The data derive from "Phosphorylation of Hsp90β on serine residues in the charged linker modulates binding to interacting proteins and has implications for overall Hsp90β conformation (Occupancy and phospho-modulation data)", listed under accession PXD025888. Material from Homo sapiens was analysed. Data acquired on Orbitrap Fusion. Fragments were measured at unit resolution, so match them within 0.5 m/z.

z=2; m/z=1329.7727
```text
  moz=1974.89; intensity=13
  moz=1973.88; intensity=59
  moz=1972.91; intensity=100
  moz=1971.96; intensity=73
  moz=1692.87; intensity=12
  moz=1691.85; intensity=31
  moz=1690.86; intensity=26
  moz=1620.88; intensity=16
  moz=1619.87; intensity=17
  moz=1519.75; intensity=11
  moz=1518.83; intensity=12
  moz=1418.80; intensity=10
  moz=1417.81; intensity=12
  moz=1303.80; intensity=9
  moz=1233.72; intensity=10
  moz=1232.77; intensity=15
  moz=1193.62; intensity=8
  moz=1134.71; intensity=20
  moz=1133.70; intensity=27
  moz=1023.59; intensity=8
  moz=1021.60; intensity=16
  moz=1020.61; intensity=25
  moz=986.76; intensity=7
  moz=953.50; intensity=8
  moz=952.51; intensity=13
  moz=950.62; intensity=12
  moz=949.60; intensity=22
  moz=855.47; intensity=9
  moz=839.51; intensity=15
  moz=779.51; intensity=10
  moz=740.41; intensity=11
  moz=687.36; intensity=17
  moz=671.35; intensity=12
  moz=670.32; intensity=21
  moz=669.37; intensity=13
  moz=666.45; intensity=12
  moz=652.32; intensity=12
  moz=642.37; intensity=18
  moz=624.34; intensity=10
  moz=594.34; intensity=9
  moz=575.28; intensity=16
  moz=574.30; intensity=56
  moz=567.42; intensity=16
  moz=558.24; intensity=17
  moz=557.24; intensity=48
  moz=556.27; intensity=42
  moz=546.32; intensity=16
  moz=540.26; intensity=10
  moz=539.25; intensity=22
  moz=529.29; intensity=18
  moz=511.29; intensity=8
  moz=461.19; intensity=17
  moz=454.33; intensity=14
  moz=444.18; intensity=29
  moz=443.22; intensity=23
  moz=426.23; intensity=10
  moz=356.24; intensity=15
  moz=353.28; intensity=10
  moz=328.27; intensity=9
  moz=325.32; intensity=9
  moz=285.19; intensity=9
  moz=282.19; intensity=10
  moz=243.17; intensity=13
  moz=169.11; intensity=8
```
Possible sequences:
1. SMAGNIIPAIATTNAVIAGLIVLEGLK[Label:13C(6)15N(2)] - very high, 99%
Elemental formula: C113[13C]6H208N28[15N]2O35S | Share of listed intensity explained: 60% | Protein: SUMO-activating enzyme subunit 2 (UBA2, Q9UBT2) | Organism: Homo sapiens | Neutral mass: 2657.531 Da
Explained peaks:
| m/z | ion |
|---|---|
| 325.32 | y3 |
| 454.33 | y4 |
| 567.42 | y5 |
| 666.45 | y6 |
| 779.51 | y7 |
| 949.60 | y9 |
| 1020.61 | y10 |
| 1133.70 | y11 |
| 1232.77 | y12 |
| 1303.80 | y13 |
| 652.32 | y13^2 |
| 1417.81 | y14 |
| 1518.83 | y15 |
| 1619.87 | y16 |
| 1690.86 | y17 |
| 1971.96 | y20 |
| 986.76 | y20^2 |
| 461.19 | b5 |
| 574.30 | b6 |
| 687.36 | b7 |
| 855.47 | b9 |
| 443.22 | b5-H2O |
| 444.18 | b5-NH3 |
| 556.27 | b6-H2O |
| 557.24 | b6-NH3 |
| 669.37 | b7-H2O |
| 670.32 | b7-NH3 |
| 1691.85 | b18-H2O |
| 546.32 | a6 |
| 558.24 | b6-NH3 isotope |
| 575.28 | b6 isotope |
| 1134.71 | y11 isotope |
| 1233.72 | y12 isotope |
| 1418.80 | y14 isotope |
| 1519.75 | y15 isotope |